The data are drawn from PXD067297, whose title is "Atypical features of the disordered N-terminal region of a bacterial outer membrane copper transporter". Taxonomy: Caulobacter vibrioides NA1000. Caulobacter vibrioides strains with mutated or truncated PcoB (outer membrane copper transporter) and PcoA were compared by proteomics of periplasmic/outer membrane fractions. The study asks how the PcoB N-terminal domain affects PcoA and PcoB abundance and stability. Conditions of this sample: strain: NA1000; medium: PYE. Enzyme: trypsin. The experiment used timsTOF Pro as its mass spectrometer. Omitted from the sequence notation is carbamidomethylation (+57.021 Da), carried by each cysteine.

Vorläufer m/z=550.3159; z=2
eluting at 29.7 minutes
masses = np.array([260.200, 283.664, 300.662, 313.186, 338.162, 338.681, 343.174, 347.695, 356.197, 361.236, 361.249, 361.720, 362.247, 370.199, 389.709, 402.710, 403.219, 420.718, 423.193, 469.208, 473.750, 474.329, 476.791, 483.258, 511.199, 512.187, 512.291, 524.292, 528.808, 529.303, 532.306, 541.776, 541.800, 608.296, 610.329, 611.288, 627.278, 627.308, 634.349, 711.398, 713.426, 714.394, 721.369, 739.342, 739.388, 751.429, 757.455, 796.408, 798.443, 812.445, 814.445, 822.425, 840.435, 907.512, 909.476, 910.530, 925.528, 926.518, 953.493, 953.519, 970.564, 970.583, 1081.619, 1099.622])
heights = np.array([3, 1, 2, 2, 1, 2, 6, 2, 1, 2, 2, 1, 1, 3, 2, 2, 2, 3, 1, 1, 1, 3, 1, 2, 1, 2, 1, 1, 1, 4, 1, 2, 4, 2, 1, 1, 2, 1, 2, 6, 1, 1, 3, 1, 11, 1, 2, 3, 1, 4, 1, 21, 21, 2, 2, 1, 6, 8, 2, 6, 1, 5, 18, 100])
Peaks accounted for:
y2: 260.200
y3: 361.249
y4: 474.329
y6: 757.455
y8: 970.583
b3: 343.174
b6: 739.388
b6^2: 370.199
b7: 840.435
b7^2: 420.718
b8: 953.519
y8-H2O^2: 476.791
b4-NH3: 423.193
b5-H2O: 608.296
b6-H2O: 721.369
b7-H2O: 822.425
a6: 711.398
a7: 812.445
a8: 925.528
parent-NH3^2: 541.800
parent: 1099.622
Suggested sequence: EGRPWLTIK
Certainty: 99%
Chemical formula: C51H82N14O13 | Intensity explained: 70% | Cleavages seen: 6 of 8 | Protein match: Riboflavin biosynthesis protein RibD (CCNA_00929, A0A0H3C5Y7) | Observed mass: 1098.617 Da